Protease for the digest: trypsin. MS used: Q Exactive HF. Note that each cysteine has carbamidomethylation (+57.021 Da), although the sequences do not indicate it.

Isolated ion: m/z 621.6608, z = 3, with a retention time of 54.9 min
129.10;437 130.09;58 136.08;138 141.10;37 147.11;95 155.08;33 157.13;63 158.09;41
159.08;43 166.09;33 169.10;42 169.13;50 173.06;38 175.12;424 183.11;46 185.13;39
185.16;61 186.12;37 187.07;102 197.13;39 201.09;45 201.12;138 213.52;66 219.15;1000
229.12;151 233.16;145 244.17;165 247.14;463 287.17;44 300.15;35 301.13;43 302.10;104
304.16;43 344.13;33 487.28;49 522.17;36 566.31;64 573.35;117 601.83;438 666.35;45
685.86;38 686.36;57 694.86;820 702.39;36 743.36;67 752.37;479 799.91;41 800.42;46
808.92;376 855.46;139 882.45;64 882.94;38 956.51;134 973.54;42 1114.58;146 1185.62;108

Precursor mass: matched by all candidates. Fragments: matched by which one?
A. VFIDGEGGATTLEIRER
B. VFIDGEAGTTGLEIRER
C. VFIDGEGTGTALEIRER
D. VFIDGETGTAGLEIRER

B, that is, VFIDGEAGTTGLEIRER.

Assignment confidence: 0.99
Labelled peaks:
175.12 → y1
304.16 → y2
573.35 → y4
287.17 → y4 2+
702.39 → y5
973.54 → y8
487.28 → y8 2+
566.31 → y10 2+
601.83 → y11 2+
666.35 → y12 2+
694.86 → y13 2+
752.37 → y14 2+
808.92 → y15 2+
882.45 → y16 2+
247.14 → b2
158.09 → y1-NH3
855.46 → y7-NH3
956.51 → y8-NH3
1114.58 → y10-NH3
1185.62 → y11-NH3
685.86 → y13-H2O 2+
686.36 → y13-NH3 2+
743.36 → y14-H2O 2+
799.91 → y15-H2O 2+
219.15 → a2
159.08 → internal GT
173.06 → internal DG
187.07 → internal GE
201.09 → internal EA
201.12 → internal ID-CO
229.12 → internal ID
302.10 → internal DGE